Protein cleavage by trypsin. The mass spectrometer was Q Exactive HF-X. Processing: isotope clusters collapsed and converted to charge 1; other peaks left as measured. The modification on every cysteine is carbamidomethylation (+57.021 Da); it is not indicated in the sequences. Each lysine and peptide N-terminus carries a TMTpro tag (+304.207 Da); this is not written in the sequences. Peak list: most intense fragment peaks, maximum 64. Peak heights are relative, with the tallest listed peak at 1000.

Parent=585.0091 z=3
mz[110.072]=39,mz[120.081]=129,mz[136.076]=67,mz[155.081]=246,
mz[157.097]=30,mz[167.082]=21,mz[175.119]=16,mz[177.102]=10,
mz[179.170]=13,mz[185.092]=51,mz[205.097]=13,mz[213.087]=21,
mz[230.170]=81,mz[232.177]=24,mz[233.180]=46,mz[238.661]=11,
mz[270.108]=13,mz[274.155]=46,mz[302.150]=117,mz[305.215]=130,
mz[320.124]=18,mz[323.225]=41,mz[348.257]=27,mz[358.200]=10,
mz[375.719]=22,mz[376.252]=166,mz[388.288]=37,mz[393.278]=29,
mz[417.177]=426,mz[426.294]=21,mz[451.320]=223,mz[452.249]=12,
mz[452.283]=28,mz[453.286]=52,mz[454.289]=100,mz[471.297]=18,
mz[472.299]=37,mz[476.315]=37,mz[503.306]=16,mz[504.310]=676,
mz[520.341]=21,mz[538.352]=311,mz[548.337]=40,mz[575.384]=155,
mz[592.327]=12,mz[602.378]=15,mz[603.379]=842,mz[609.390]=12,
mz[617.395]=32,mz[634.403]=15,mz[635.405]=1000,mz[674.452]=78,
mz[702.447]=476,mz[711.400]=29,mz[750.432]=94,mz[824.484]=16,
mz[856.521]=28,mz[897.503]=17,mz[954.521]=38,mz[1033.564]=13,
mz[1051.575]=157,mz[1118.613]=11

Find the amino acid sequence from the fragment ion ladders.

Precursor m/z 585.0091 at 3+ works out to 1752.005 Da neutral mass.

y series, read from the C-terminus, starting from water plus a proton (19.018):
y1 451.320: +432.302 = K(+304.21)
y2 538.352: +87.032 = S
y3 635.405: +97.053 = P
y4 750.432: +115.027 = D
y5 897.503: +147.071 = F
y6 954.521: +57.018 = G
y7 1051.575: +97.054 = P
Last y ion to whole peptide (MH+): 701.44 = a gap, left open

b series, reading in from the N-terminus, initial value a proton (1.007):
b1 376.252: +375.245 = A with the terminal +304.21
b2 504.310: +128.058 = Q
b3 603.379: +99.069 = V
b4 702.447: +99.068 = V
b6 856.521: +154.074 = a gap (could be G + P, in either order)
b8 1118.613: +262.092 = a gap (could be D + F, or M + M, in either order)
The last b ion falls 616.39 short of MH+ minus water, which corresponds to a gap, left open

Peptide match AQVVPGFDPSK; calc. mass 1752.007 Da.

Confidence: 0.99
Interpreted peaks: imm(F) 120.081 | internal PG 155.081 | internal PS-CO 157.097 | internal PS-H2O 167.082 | internal GF-CO 177.102 | internal PS 185.092 | internal GF 205.097 | internal DP 213.087 | internal PGF 302.150 | whole tag 305.215 | internal GFD 320.124 | a1 348.257 | y4²⁺ 375.719 | b1 376.252 | internal PGFD 417.177 | y1 451.320 | a2 476.315 | b2 504.310 | y2-H2O 520.341 | y2 538.352 | a3 575.384 | b3 603.379 | y3-H2O 617.395 | y3 635.405 | a4 674.452 | b4 702.447 | y4 750.432 | b6 856.521 | y5 897.503 | y6 954.521 | y7-H2O 1033.564 | y7 1051.575 | b8 1118.613